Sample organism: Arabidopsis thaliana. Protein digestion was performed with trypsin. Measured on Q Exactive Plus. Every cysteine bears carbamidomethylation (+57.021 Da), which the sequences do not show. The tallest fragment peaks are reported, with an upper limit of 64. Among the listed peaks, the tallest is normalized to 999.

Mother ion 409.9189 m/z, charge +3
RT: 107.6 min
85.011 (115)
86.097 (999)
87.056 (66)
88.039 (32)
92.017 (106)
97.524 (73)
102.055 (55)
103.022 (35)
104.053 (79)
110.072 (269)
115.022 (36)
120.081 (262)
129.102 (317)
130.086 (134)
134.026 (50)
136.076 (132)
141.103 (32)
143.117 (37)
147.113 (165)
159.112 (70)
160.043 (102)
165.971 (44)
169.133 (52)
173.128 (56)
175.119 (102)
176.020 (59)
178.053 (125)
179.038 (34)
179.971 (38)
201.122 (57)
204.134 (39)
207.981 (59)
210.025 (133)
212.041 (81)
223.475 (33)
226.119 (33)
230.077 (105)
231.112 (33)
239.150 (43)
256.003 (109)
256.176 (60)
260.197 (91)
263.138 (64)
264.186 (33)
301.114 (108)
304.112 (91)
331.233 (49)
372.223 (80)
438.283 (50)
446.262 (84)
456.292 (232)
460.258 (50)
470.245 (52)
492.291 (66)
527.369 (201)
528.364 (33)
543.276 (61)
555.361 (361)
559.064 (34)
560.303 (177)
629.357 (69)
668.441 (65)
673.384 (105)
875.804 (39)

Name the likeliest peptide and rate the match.
VRISVLNDALK (99%)

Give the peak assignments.
y1 147.113, y2 260.197, y3 331.233, y4 446.262, y5 560.303, y6 673.384, b2 256.176, b4 456.292, b5 555.361, b6 668.441, y1-H2O 129.102, y1-NH3 130.086, y5-NH3 543.276, b2-NH3 239.150, b2-NH3 2+ 120.081, b4-H2O 438.283, a5 527.369, internal-IS-CO 173.128, internal-IS 201.122, internal-ND 230.077, internal-NDA 301.114, imm(L/I) 86.097, imm(N) 87.056, imm(D) 88.039